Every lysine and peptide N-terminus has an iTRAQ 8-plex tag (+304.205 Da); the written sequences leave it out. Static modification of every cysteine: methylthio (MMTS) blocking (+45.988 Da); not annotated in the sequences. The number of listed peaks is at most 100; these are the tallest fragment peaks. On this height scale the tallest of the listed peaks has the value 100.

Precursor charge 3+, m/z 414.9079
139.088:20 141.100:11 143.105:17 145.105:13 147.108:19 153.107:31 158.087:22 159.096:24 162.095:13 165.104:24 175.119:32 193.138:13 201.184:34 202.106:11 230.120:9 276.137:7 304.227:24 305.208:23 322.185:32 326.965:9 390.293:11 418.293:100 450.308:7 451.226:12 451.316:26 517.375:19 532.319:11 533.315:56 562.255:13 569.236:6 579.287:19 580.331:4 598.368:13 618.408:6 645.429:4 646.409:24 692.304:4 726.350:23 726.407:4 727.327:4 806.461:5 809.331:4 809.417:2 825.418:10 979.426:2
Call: IVFQEFR [almost certain]
Chemical formula: C52[13C]7H91N14[15N]O14
Calculated monoisotopic mass: 1241.7075 Da
Bond coverage: 6 of 6
Residues whose order the peaks leave open: none
Fragment annotation: 175.119 = y1; 305.208 = cleaved tag; 322.185 = y2; 418.293 = b1; 451.226 = y3; 562.255 = y4-NH3; 579.287 = y4; 726.350 = y5; 825.418 = y6

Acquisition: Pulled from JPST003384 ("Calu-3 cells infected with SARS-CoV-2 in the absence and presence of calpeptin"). The origin of the sample is Homo sapiens. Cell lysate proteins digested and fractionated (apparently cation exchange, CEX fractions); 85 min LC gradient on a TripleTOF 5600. The sample: strain: Calu-3; material: cells. Protein digestion was performed with trypsin. The spectra were recorded on TripleTOF 5600.